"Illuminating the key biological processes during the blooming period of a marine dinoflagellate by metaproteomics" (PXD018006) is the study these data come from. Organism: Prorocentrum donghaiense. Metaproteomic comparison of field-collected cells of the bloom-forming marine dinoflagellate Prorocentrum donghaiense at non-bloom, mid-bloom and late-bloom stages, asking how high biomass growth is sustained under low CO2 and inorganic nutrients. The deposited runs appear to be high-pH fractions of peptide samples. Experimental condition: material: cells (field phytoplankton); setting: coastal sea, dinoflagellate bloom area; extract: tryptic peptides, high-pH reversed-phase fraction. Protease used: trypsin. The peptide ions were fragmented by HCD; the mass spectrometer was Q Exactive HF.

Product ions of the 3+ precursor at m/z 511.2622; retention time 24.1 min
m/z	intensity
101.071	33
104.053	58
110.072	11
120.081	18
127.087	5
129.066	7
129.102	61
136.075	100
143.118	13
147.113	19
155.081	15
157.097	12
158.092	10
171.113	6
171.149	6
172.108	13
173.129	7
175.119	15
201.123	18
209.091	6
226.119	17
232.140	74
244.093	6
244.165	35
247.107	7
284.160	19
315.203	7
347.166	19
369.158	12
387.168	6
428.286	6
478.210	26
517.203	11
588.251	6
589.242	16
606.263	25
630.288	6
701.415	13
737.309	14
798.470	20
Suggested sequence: QYGGEQAPSSVLAPK
Certainty: 0.90
PTMs: none
Elemental formula: C67H106N18O23
Theoretical neutral mass: 1530.7678 Da
Error: -2.0 ppm
Matched intensity: 40%
Bonds covered: 6 of 14
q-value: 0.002
Neutral mass: 1530.765 Da
Ions assigned:
101.071  a1
129.102  y1-H2O
136.075  imm. Y
147.113  y1
244.093  internal GGE
244.165  y2
315.203  y3
428.286  y4
517.203  b5-H2O
701.415  y7
798.470  y8